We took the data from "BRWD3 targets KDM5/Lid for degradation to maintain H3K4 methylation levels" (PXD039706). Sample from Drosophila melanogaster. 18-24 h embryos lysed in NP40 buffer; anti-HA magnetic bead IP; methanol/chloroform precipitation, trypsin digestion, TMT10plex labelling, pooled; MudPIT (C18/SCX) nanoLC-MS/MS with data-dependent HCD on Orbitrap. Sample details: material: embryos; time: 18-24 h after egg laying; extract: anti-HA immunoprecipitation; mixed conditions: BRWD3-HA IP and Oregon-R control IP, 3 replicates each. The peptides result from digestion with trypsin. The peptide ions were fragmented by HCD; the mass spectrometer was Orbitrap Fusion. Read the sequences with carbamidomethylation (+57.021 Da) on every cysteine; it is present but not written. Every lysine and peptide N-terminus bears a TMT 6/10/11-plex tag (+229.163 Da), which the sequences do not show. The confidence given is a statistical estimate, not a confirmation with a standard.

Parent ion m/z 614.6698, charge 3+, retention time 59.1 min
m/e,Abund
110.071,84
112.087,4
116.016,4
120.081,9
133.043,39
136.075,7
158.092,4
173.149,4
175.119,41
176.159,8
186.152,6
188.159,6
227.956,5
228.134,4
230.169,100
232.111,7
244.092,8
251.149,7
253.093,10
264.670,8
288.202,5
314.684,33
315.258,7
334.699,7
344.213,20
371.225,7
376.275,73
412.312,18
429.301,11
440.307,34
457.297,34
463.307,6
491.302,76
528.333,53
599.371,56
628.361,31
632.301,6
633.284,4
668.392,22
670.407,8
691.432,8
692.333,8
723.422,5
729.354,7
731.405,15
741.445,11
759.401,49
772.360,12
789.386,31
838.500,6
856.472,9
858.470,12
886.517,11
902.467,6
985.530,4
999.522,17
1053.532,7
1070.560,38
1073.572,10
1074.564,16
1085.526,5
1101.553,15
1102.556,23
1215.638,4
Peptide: NLAACVQDLHDK
Estimated probability: 99%
Runners-up: none in contention
Formula: C73[13C]8H134N20[15N]2O24S
Precursor error: +0.2 ppm
Matched intensity: 63%
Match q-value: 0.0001
Protein: Rhea, isoform B (rhea, Q9VSL8)
Protein positions: 2713-2724
Taxon: Drosophila melanogaster
Precursor neutral mass: 1840.988 Da
Assigned peaks: 110.07: imm H, 133.04: imm C(cam), 228.13: int. VQ, 230.17: intact tag, 244.09: int. QD, 251.15: int. LH, 253.09: int. HD, 314.68: y3++, 344.21: b1, 371.23: y4++, 376.28: y1, 429.30: a2, 457.30: b2, 491.30: y2, 528.33: b3, 599.37: b4, 628.36: y3, 731.41: a5, 741.45: y4, 759.40: b5, 856.47: y5, 858.47: b6, 1101.55: b8